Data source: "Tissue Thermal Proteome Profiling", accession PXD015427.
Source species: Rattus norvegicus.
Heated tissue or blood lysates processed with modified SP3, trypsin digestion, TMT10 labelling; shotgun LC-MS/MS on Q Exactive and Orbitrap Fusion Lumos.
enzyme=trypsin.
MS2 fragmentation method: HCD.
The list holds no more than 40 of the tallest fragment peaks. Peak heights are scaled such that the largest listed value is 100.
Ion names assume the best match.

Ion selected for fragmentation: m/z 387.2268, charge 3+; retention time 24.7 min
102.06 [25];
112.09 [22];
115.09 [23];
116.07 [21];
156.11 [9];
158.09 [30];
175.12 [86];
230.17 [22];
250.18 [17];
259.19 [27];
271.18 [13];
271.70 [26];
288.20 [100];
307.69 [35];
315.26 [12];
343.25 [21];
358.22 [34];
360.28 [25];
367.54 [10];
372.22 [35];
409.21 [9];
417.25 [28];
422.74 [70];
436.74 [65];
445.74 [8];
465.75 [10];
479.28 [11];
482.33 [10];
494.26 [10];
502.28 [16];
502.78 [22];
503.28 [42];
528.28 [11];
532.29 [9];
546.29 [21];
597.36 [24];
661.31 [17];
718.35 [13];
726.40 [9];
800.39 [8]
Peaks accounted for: 102.06 -> imm(E) | 112.09 -> imm(R-NH3) | 158.09 -> y1-NH3 | 175.12 -> y1 | 230.17 -> cleaved tag | 250.18 -> b2++ | 271.18 -> y2-NH3 | 288.20 -> y2 | 307.69 -> b3++ | 315.26 -> a1 | 343.25 -> b1 | 372.22 -> b4++ | 409.21 -> y6++ | 417.25 -> y3 | 436.74 -> b5++ | 482.33 -> b2-NH3 | 528.28 -> y4-H2O | 546.29 -> y4 | 597.36 -> b3-NH3 | 661.31 -> y5 | 726.40 -> b4-NH3 | 800.39 -> y6-NH3
Top candidate: (+229.16)-LRDEELR - favoured, 80%; or (+229.16)-LRDEEIR - outside chance, 20%
Leucine and isoleucine cannot be told apart here.